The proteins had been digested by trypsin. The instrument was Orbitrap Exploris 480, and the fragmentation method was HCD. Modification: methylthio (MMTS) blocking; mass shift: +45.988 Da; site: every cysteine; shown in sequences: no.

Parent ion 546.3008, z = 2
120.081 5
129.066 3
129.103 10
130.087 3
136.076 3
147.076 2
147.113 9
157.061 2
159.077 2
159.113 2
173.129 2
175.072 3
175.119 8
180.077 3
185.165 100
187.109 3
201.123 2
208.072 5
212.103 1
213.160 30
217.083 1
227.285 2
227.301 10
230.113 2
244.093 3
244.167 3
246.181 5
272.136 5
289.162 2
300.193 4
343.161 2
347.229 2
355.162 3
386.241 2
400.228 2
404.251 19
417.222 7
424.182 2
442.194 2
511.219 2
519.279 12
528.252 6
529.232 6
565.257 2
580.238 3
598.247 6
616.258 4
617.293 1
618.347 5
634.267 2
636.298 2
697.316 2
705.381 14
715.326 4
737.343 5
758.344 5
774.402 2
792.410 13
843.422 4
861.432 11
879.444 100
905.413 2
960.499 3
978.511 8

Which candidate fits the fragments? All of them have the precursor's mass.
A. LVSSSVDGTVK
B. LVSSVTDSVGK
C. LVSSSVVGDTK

A. b and y ions matched: 12 for A, 7 for B and 9 for C.

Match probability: 99%
Ion assignments:
129.103,y1-H2O
130.087,y1-NH3
147.076,internal-SS-CO
147.113,y1
157.061,internal-SS-H2O
159.077,internal-GT
159.113,internal-VS-CO
173.129,internal-TV-CO
175.072,internal-SS
185.165,a2
187.109,internal-VS
201.123,internal-TV
213.160,b2
246.181,y2
300.193,b3
347.229,y3
386.241,y4-H2O
404.251,y4
519.279,y5
618.347,y6
705.381,y7
774.402,y8-H2O
792.410,y8
861.432,y9-H2O
879.444,y9
960.499,y10-H2O
978.511,y10